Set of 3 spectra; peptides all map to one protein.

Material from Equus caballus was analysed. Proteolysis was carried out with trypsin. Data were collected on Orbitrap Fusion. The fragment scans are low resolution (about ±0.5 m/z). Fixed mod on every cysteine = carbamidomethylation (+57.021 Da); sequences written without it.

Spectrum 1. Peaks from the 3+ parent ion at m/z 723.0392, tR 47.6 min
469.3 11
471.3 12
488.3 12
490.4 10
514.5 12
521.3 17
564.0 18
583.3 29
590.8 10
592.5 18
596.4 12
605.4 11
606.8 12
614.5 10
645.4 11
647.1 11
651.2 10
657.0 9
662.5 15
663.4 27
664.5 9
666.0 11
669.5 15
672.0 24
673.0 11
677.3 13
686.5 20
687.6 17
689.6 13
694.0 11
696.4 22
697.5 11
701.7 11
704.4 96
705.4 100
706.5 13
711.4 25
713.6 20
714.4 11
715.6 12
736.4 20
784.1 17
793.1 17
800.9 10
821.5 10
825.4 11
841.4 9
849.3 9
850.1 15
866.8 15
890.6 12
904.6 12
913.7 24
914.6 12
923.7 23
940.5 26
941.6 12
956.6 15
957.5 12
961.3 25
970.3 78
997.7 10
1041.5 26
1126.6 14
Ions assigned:
y3 +FFR: 469.3
y4 +N: 583.3
y5 +I: 696.4
y6 +E: 825.4
y7 +D: 940.5
y8 +T: 1041.5
y15++: 913.7
y16++ +L: 970.3
b4: 471.3
b8: 956.6
b10 +GL: 1126.6
b10++: 564.0
b11++ +T: 614.5
b12++ +D: 672.0
b13++ +E: 736.4
b14++ +I: 793.1
b15++ +N: 850.1
b16++ +F: 923.7
y5 13C: 697.5
y7 13C: 941.6
Match: VELESRLEGLTDEINFFR (prob. 0.99)

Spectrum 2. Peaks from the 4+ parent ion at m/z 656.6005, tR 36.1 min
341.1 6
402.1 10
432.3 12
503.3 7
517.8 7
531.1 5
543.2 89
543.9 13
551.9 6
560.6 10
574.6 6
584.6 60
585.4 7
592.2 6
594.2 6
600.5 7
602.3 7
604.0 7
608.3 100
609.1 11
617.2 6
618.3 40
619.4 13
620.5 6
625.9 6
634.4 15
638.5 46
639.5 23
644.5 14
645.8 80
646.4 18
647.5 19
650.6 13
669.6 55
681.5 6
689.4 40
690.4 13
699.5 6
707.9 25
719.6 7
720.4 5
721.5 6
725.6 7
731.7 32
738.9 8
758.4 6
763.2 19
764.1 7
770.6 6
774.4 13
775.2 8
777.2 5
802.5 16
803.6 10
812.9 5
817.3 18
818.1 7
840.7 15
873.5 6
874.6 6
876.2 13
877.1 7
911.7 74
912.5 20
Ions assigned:
y3 +EQR: 432.3
y4 +A: 503.3
y5 +D: 618.3
y6 +A: 689.4
y7 +I: 802.5
y8 +A: 873.5
b14++: 719.6
b16++ +LE: 840.7
b17++ +A: 876.2
b17+++: 584.6
b18++ +A: 911.7
b18+++: 608.3
b19+++ +I: 645.8
b20+++ +A: 669.6
b21+++ +D: 707.9
b22+++ +A: 731.7
b24+++ +EQ: 817.3
y5 13C: 619.4
y6 13C: 690.4
y7 13C: 803.6
Match: LRAEIDGLKGQNAALEAAIADAEQR (prob. 0.99)

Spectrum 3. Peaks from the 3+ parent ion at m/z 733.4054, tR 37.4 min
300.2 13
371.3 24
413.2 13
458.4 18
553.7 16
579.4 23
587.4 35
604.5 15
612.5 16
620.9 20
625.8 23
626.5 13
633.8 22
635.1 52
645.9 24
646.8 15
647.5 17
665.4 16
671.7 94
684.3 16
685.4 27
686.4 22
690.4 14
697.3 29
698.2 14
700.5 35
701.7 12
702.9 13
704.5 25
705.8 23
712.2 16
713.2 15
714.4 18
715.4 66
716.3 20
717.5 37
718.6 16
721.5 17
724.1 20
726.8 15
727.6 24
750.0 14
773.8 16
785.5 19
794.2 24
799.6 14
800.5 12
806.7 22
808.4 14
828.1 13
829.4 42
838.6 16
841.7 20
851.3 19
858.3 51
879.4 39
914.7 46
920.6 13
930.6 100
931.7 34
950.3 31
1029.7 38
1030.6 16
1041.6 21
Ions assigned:
y4: 458.4
y5 +E: 587.4
y6 +L: 700.5
y7 +E: 829.4
y8 +T: 930.6
y9 +V: 1029.7
y10++ +K: 579.4
y14++: 794.2
y15++ +K: 858.3
y16++ +I: 914.7
y17++ +A: 950.3
y18+++ +L: 671.7
b3 +GEL: 300.2
b4 +A: 371.3
b6 +IK: 612.5
b10: 1041.6
b12++ +KV: 635.1
b13++ +T: 685.4
b14++ +E: 750.0
b15++ +L: 806.7
b17++ +EV: 920.6
y6 13C: 701.7
y8 13C: 931.7
y9 13C: 1030.6
Match: GELAIKDAQDKVTELEVALR (prob. 0.99)

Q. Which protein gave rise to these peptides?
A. Keratin, type II cytoskeletal 8 (KRT8, A0A5F5PVN6).

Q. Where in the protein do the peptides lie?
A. VELESRLEGLTDEINFFR (214-231), LRAEIDGLKGQNAALEAAIADAEQR (323-347), GELAIKDAQDKVTELEVALR (348-367).

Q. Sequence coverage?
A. 63 of its 513 residues (12%).